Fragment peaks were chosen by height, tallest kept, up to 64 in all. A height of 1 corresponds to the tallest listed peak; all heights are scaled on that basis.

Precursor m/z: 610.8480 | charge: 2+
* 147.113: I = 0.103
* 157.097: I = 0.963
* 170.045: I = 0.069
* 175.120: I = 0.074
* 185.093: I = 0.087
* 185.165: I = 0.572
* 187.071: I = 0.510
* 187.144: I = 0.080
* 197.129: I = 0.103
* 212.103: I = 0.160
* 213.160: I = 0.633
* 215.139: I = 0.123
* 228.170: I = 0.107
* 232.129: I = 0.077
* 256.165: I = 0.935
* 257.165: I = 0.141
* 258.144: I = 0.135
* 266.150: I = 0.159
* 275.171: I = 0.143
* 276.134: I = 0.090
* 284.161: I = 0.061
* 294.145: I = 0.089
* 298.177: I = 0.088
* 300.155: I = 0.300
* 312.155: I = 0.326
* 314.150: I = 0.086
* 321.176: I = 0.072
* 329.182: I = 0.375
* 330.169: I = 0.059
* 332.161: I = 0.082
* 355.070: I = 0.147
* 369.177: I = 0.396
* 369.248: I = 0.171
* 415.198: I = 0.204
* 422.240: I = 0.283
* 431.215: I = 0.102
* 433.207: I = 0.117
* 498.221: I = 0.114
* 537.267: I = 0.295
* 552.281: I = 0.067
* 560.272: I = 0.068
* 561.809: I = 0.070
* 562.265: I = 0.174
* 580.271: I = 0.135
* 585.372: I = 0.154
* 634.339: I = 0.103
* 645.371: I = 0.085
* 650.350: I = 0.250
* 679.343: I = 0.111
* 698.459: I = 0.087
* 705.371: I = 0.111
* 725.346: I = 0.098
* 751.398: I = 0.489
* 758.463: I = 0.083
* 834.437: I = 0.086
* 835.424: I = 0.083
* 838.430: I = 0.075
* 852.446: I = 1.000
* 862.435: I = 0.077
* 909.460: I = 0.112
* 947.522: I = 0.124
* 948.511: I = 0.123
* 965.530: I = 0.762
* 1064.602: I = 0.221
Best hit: [Carbamyl]-LVLTTLDFQK
Confidence: 99%
Calculated monoisotopic mass: 1219.6812 Da | Precursor mass error: +0.2 ppm | Share of listed intensity explained: 62% | Protein: Peroxisomal ATPase PEX1 (PEX1, O43933) | Location: 807-816 | Precursor neutral mass: 1219.681 Da
Peak labels: y7 852.45; b1 157.10; b2 256.17; y8 965.53; int VL 213.16; int VL-CO 185.17; y6 751.40; int TLD-H2O 312.16; y4 537.27; y3 422.24; y5 650.35; y9 1064.60; b3 369.25; y2 275.17; y2-NH3 258.14; y8-H2O 947.52; y8-NH3 948.51; int LT 215.14; a2 228.17; y1 147.11; int LT-H2O 197.13; int TTLD 431.22; int FQ 276.13; y7-H2O 834.44; y7-NH3 835.42; int LT-CO 187.14; int TLD 330.17

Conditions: Sample organism: Homo sapiens. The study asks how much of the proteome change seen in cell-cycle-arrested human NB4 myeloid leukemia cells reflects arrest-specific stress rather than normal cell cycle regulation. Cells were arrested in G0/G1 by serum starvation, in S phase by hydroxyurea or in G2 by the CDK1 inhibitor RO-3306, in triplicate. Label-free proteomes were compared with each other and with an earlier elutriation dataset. Sample conditions: strain: NB4; material: cells; medium: RPMI-1640; method: label-free nanoLC-MS/MS, Q Exactive, Top10 HCD. The peptides result from digestion with trypsin. Fragmentation used: HCD.